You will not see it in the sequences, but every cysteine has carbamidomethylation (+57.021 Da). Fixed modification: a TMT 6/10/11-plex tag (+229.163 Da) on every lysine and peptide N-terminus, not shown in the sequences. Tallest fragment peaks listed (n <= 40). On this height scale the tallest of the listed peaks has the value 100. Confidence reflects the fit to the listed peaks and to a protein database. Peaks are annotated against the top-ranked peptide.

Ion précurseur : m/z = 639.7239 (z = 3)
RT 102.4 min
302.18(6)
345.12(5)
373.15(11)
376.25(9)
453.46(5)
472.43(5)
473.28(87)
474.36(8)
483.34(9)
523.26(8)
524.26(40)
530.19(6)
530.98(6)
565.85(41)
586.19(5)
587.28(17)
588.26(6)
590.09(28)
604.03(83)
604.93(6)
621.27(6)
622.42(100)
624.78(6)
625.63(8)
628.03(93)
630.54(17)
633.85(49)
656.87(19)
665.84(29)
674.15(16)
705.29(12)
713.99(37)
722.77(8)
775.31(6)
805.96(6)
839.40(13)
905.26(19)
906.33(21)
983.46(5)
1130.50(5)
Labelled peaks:
- b10²⁺, 622.42
- y2, 473.28
- prec-H2O³⁺, 633.85
- b9²⁺, 565.85
- b12-H2O²⁺, 713.99
- b11²⁺, 665.84
- b11-H2O²⁺, 656.87
- y3, 587.28
- y4, 674.15
- b6, 839.40
- y1, 376.25
- b8-H2O²⁺, 483.34
- y2 M+1, 474.36
- b12²⁺, 722.77
- y10²⁺, 624.78
- y3 M+1, 588.26
- b9, 1130.50
- b8, 983.46
Interpretation: VILNAVSGFLSNPK
ID confidence: 0.99
Elemental formula: C83[13C]8H151N19[15N]2O23; Precursor error: -0.1 ppm; Source protein: Torsin-1A (Tor1a, Q9ER39); Residues: 79-92; Organism: Mus musculus; Measured neutral mass: 1916.150 Da

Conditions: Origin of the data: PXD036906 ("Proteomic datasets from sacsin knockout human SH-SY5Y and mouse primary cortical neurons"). The analysed material came from Mus musculus. Proteolysis: trypsin. For these spectra the fragmentation method was CID. Expect fragment mass errors of up to 0.5 m/z.